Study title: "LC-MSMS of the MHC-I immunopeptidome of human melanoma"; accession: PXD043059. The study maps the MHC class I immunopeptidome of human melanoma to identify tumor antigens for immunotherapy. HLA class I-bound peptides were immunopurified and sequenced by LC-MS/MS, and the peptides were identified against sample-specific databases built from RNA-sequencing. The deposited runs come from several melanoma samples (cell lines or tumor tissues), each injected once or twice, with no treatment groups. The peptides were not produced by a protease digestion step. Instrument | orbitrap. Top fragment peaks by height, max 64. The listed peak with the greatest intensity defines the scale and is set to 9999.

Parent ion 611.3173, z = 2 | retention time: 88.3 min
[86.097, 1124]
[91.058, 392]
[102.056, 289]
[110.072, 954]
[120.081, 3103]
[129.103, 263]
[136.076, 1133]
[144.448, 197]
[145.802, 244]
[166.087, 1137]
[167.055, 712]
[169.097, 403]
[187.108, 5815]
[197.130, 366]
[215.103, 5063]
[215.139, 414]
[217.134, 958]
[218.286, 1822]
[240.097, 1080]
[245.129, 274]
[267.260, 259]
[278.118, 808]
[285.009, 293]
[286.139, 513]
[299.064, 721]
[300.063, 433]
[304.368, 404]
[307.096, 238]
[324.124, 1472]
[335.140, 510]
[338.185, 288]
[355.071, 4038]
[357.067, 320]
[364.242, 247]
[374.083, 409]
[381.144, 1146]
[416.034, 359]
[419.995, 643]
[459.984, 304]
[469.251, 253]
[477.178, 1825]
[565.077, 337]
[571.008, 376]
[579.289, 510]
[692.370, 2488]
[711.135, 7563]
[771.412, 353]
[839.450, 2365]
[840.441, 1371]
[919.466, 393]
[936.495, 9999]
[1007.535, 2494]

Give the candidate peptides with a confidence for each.
* DVAPFLRQEF [99%]

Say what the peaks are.
86.097 [immonium L/I], 102.056 [immonium E], 120.081 [immonium F], 166.087 [y1], 169.097 [int AP], 187.108 [a2], 215.103 [b2], 217.134 [int PF-28], 245.129 [int PF], 286.139 [b3], 579.289 [y4], 692.370 [y5], 771.412 [int PFLRQE], 839.450 [y6], 919.466 [y7-17], 936.495 [y7], 1007.535 [y8]

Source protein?
Probable ATP-dependent RNA helicase DDX27 (DDX27, Q96GQ7), residues 399 to 408.

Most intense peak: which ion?
m/z 936.495, ion y7, the last 7 residues (PFLRQEF), charge 1+.

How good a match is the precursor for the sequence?
The theoretical value, m/z 611.3168, yields a relative error of +0.9 ppm.